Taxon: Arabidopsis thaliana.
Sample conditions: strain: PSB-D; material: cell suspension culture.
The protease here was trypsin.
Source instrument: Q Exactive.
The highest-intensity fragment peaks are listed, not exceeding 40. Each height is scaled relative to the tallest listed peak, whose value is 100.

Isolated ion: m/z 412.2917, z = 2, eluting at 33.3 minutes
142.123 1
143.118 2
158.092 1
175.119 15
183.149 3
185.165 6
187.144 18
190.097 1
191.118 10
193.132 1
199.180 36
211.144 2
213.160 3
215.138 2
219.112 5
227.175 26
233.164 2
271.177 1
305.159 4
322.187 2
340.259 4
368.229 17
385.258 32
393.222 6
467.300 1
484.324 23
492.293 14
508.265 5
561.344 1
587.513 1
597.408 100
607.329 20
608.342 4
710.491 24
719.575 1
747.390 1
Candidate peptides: {"ILLVPIR": 0.99}
Modified residues: none | Precursor error: -0.3 ppm | Intensity explained: 74% | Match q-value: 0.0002 | Protein: Putative transcription elongation factor SPT5 homolog 1 (At4g08350, Q9STN3) | Measured neutral mass: 822.569 Da | Order not shown by the fragments: P5-I6
Peaks accounted for: y1-NH3 158.09, y1 175.12, int PI-CO 183.15, int LV-CO 185.17, a2 199.18, int PI 211.14, int LV 213.16, b2 227.18, y2-NH3 271.18, b3 340.26, y3-NH3 368.23, y3 385.26, y4-NH3 467.30, y4 484.32, y5 597.41, y6 710.49